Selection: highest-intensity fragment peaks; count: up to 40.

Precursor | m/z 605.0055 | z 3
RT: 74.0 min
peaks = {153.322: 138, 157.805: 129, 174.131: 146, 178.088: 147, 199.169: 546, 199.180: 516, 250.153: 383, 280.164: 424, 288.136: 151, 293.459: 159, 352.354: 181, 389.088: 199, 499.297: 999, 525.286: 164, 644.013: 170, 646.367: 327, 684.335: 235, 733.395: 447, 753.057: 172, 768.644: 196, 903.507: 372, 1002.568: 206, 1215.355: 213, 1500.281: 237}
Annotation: 199.18 a2 | 250.15 y5^2 | 499.30 y5 | 646.37 y6 | 684.34 PWSDVV internal | 733.40 y7 | 903.51 y9 | 1002.57 y10
Interpretation: LIPWSDVVGLSFPVGAR
Match confidence: 0.90
Elemental formula: C86H133N21O22; Calculated mass: 1811.9934 Da; Explained intensity: 51%; Backbone bonds with an ion: 5 of 16; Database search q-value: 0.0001; Neutral mass: 1811.995 Da

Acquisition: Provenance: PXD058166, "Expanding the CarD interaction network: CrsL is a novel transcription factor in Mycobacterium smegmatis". Origin (species): Mycolicibacterium smegmatis. Conditions of this sample: material: cells; genotype: ApeB-FLAG; treatment: anhydrotetracycline induction; dose: 10 ng/mL anhydrotetracycline; time: stationary phase (24 h); medium: Middlebrook 7H9 with 0.2% glycerol and 0.05% Tween 80; extract: anti-FLAG immunoprecipitation eluate. The proteins underwent trypsin digestion. The fragmentation method was HCD, and the measurements were made on Orbitrap Fusion Lumos.